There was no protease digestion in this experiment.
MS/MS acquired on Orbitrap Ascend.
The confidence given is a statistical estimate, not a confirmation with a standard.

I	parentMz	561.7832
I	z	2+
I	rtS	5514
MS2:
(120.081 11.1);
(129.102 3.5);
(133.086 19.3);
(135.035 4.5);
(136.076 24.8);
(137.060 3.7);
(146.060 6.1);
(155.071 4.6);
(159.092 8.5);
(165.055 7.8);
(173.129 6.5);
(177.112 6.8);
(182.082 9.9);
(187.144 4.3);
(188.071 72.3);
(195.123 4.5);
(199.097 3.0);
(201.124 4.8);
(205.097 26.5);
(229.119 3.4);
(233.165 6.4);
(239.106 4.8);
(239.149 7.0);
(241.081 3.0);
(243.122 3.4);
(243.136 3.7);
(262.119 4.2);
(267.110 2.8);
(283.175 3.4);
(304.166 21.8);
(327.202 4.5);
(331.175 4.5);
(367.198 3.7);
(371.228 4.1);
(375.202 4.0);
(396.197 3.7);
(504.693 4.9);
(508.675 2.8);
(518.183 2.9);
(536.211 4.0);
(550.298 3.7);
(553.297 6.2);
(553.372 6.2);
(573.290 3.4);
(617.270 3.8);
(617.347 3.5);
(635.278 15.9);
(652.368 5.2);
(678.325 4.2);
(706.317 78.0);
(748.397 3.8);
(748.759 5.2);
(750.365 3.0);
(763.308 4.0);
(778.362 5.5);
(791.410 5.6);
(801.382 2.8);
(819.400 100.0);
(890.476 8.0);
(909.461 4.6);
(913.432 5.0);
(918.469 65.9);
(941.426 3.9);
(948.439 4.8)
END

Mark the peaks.
immonium W 159.092 | y1 205.097 | b2 267.110 | y2 304.166 | b5 536.211 | int(PDGVAL) 553.297 | b6-H2O 617.270 | b6 635.278 | a7 678.325 | b7 706.317 | a8 791.410 | b8 819.400 | a9 890.476 | b9 918.469

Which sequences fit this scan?
1. HEPDGVALVW - almost certain, 99%

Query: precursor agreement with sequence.
The m/z should be 561.7826 in theory, so the error is +1.1 ppm.

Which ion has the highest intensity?
Ion b8 is the peak at m/z 819.400: the first 8 residues (HEPDGVAL), charge 1+.

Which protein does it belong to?
Cytoplasmic dynein 1 intermediate chain 2 (DYNC1I2, Q13409), residues 307 to 316 (not unique: other genes encoding it, 1).